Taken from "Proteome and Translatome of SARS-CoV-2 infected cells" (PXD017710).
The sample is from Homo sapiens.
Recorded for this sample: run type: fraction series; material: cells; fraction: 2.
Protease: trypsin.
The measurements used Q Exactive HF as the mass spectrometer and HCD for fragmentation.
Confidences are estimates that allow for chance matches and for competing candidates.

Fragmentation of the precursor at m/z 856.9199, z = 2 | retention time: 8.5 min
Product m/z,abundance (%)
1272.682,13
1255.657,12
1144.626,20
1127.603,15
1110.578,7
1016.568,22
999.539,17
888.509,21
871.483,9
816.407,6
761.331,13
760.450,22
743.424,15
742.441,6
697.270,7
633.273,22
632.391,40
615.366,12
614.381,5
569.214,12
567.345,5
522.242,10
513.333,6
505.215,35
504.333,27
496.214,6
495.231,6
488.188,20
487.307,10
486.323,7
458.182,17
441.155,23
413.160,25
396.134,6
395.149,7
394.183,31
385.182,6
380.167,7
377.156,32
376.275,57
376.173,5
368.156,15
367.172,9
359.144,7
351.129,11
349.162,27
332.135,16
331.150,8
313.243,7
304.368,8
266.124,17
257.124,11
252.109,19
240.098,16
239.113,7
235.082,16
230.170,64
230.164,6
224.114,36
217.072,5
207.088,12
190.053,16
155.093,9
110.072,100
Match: [Acetyl]-M[Oxidation]NHQQQQQQQK[TMT6plex] - 0.99
Modifications: acetylation on the N-terminus, oxidation on M1 and a TMT 6/10/11-plex tag on K11 | Matched intensity: 77% | Backbone bonds with an ion: 9 of 10 | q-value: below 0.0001 | From protein: Ubiquitin carboxyl-terminal hydrolase 7 (USP7, Q93009) | Organism: Homo sapiens | Observed mass: 1711.825 Da
Annotated peaks:
* 376.28 = y1
* 504.33 = y2
* 632.39 = y3
* 760.45 = y4
* 888.51 = y5
* 1016.57 = y6
* 1144.63 = y7
* 1272.68 = y8
* 190.05 = b1
* 441.16 = b3
* 569.21 = b4
* 697.27 = b5
* 486.32 = y2-H2O
* 487.31 = y2-NH3
* 614.38 = y3-H2O
* 615.37 = y3-NH3
* 742.44 = y4-H2O
* 743.42 = y4-NH3
* 871.48 = y5-NH3
* 999.54 = y6-NH3
* 1127.60 = y7-NH3
* 1255.66 = y8-NH3
* 240.10 = b2-CH4SO
* 377.16 = b3-CH4SO
* 505.22 = b4-CH4SO
* 633.27 = b5-CH4SO
* 761.33 = b6-CH4SO
* 413.16 = a3
* 224.11 = NH-CO internal
* 252.11 = NH internal
* 257.12 = QQ internal
* 266.12 = HQ internal
* 380.17 = NHQ internal
* 385.18 = QQQ internal
* 394.18 = HQQ internal
* 522.24 = HQQQ internal
* 110.07 = immonium H
* 230.17 = cleaved tag